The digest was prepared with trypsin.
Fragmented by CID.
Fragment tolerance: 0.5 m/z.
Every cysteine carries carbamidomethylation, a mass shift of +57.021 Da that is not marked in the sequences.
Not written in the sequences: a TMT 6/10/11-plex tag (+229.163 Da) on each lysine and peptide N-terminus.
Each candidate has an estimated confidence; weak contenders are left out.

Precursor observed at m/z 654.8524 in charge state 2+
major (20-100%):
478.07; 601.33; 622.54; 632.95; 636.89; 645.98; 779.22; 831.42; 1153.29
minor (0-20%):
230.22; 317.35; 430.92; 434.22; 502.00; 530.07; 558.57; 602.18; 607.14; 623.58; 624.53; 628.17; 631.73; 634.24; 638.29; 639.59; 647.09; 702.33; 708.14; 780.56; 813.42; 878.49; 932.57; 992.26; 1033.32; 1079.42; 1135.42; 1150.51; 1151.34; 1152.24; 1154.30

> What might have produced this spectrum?
SNVATETTTR
Confidence in the match: very high

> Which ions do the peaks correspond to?
| m/z | ion |
|---|---|
| 430.92 | b2 |
| 478.07 | y4 |
| 502.00 | a3 |
| 530.07 | b3 |
| 601.33 | b4 |
| 602.18 | b4 iso1 |
| 607.14 | y5 |
| 645.98 | precursor-H2O^2 |
| 702.33 | b5 |
| 708.14 | y6 |
| 779.22 | y7 |
| 831.42 | b6 |
| 878.49 | y8 |
| 932.57 | b7 |
| 992.26 | y9 |
| 1033.32 | b8 |

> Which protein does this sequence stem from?
Smoothelin (Smtn, Q921U8, Mus musculus), residues 641 to 650.

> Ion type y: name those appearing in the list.
y4, y5, y6, y7, y8 and y9.